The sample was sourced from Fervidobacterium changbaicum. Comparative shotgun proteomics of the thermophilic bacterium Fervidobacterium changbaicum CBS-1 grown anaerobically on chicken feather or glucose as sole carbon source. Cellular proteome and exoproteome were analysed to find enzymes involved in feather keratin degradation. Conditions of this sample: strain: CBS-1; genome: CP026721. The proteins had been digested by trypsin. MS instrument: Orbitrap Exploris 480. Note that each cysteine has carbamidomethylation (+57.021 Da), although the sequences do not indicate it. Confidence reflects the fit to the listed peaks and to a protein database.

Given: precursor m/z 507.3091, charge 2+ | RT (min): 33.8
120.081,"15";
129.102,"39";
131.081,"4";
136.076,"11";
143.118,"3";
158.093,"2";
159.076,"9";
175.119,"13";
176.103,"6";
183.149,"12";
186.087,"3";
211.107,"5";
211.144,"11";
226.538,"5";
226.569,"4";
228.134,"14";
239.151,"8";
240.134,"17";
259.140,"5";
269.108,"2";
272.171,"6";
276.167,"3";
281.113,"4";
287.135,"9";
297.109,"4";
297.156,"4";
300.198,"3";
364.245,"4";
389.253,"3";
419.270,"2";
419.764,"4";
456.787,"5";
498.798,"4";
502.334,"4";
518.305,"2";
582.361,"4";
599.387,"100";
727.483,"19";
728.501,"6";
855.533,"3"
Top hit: TGQKPLITR (prob. 0.99)
Modifications: none; Mass error: +0.7 ppm; Explained intensity: 59%; Bond coverage: 8 of 8; Species: Fervidobacterium changbaicum; Precursor neutral mass: 1012.604 Da; Specificity: one end was not made by the enzyme
Ion assignments: a2 = 131.081 | y1-NH3 = 158.093 | b2 = 159.076 | y1 = 175.119 | internal-PL-CO = 183.149 | internal-GQ = 186.087 | internal-PL = 211.144 | a3 = 259.140 | y2 = 276.167 | b3 = 287.135 | y5^2+ = 300.198 | y6^2+ = 364.245 | y3 = 389.253 | y7-H2O^2+ = 419.270 | y7-NH3^2+ = 419.764 | y8^2+ = 456.787 | p-NH3^2+ = 498.798 | y4 = 502.334 | y5-NH3 = 582.361 | y5 = 599.387 | y6 = 727.483 | y7 = 855.533